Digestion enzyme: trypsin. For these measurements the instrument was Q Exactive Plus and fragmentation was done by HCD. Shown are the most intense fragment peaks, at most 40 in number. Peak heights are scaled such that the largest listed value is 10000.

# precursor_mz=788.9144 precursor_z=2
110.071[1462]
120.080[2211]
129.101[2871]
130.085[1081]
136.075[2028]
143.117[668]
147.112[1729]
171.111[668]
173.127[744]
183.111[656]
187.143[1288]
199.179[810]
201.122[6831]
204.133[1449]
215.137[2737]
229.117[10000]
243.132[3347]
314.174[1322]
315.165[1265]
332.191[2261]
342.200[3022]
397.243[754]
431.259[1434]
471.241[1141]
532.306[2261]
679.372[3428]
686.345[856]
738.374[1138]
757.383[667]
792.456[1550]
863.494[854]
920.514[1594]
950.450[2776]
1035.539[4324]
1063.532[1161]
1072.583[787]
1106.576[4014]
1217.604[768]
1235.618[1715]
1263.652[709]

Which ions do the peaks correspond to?
147.11 [y1 +K], 204.13 [y2 +G], 332.19 [y3 +Q], 431.26 [y4 +V], 532.31 [y5 +T], 679.37 [y6 +F], 792.46 [y7 +I], 863.49 [y8 +A], 920.51 [y9 +G], 1035.54 [y10 +N(deam)], 1106.58 [y11 +A], 1235.62 [y12 +E], 229.12 [b2 +DL], 342.20 [b3 +L], 471.24 [b4 +E], 129.10 [y1-H2O], 130.09 [y1-NH3], 315.17 [y3-NH3], 1217.60 [y12-H2O], 201.12 [a2], 215.14 [int LE-CO], 243.13 [int LE], 120.08 [imm. F]

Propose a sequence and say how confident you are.
DLLEAN(deam)GAIFTVQGK
How sure: 0.99

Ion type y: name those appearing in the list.
y1, y2, y3, y4, y5, y6, y7, y8, y9, y10, y11 and y12.